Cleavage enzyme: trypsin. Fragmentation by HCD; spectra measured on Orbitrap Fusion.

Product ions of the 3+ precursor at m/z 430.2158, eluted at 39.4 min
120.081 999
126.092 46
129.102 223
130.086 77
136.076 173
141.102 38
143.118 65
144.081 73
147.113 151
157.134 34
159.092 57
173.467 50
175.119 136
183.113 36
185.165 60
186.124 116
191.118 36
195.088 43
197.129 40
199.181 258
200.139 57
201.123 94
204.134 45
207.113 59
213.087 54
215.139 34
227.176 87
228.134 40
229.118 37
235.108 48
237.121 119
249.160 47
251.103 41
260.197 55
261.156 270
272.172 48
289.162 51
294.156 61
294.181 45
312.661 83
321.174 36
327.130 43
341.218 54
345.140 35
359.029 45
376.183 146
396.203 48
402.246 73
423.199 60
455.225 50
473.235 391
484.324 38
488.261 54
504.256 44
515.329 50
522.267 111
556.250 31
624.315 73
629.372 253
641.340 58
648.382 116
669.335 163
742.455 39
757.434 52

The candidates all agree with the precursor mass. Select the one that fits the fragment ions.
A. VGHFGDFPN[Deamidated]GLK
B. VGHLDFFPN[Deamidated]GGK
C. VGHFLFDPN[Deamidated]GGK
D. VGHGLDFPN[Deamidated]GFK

Option B, VGHLDFFPN[Deamidated]GGK.

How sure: high, 99%
Matched peaks: 120.081 imm(F), 129.102 a2, 130.086 y1-NH3, 147.113 y1, 186.124 y2-H2O, 195.088 int GH, 201.123 int LD-CO, 204.134 y2, 213.087 int PN[Deamidated], 229.118 int LD, 237.121 y5^2, 261.156 y3, 294.156 b3, 327.130 int PN[Deamidated]GG, 376.183 y4, 423.199 int GHLD, 473.235 y5, 504.256 b5-H2O, 522.267 b5, 641.340 a6, 669.335 b6